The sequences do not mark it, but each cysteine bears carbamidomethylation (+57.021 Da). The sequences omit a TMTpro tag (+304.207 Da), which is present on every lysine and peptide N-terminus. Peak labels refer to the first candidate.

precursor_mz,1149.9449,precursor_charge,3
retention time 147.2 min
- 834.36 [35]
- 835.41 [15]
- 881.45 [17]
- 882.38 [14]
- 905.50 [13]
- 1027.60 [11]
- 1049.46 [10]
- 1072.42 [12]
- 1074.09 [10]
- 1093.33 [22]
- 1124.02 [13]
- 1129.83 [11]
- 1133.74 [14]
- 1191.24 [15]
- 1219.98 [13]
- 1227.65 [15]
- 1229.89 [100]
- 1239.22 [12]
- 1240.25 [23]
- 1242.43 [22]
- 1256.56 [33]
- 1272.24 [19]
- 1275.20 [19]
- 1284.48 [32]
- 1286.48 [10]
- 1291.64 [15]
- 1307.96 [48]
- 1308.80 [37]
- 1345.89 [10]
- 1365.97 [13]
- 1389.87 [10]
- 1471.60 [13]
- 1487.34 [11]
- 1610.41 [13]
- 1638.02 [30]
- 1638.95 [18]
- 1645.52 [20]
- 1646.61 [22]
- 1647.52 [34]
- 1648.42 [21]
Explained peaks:
y7 881.45
y18^2 1272.24
y19^2 1307.96
b5 834.36
b6 905.50
b17^2 1284.48
b17-H2O^2 1275.20
b5 13C 835.41
Putative IDs:
1. GDLEN(deam)AFLNLVQCIQNKPLYFADR (uncertain)
Observed mass: 3446.813 Da

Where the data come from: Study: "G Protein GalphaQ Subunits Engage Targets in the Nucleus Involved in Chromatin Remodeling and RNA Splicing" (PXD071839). The material is from Homo sapiens. Conditions of this sample: strain: HEK293A; material: cells; extract: streptavidin pulldown of biotinylated proteins; multiplexed conditions: Galphaq(Q209L)-TurboID, Galphaq(wild type)-TurboID, TurboID-CaaX control. The digest was prepared with trypsin. The measurements used Orbitrap Fusion as the mass spectrometer and CID for fragmentation. Fragment tolerance: 0.5 m/z.